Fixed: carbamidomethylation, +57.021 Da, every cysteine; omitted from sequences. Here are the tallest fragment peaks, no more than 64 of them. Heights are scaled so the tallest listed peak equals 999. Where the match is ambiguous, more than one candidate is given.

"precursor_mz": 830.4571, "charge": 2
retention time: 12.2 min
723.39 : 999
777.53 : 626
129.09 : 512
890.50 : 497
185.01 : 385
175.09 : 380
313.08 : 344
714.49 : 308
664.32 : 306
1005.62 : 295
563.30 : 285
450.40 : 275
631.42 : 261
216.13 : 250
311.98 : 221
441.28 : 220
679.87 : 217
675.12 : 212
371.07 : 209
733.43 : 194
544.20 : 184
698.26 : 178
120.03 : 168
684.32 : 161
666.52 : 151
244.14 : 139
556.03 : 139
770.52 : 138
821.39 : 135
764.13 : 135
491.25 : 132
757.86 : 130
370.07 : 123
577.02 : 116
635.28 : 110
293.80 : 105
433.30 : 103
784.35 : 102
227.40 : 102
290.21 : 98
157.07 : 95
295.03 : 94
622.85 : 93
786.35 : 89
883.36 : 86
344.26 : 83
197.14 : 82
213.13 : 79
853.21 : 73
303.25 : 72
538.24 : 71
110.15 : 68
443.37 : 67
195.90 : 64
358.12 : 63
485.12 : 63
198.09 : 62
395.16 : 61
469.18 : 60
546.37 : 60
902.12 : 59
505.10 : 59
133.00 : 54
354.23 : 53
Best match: [Acetyl]-GDPSKQDILTIFKR (0.99)
PTMs: acetylation on the N-terminus; Monoisotopic mass: 1658.8992 Da; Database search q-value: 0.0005; Observed mass: 1658.900 Da; Order taken from the database: G1-D2, K5-Q6
Peak identities: 723.39 -> y12++, 777.53 -> y6, 890.50 -> y7, 175.09 -> y1, 714.49 -> y12-H2O++, 664.32 -> y5, 1005.62 -> y8, 563.30 -> y4, 450.40 -> y3, 631.42 -> y10++, 311.98 -> b3, 675.12 -> y11++, 371.07 -> a4, 120.03 -> immonium F, 821.39 -> parent-H2O++, 433.30 -> y3-NH3 or b8-H2O++, 157.07 -> y1-H2O, 883.36 -> b8, 197.14 -> b2-H2O, 303.25 -> y2, 546.37 -> y4-NH3

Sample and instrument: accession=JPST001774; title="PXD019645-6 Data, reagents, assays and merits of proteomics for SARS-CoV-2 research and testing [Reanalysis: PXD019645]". Digestion: trypsin. Instrument | Orbitrap Fusion Lumos. Expect fragment mass errors of up to 0.5 m/z.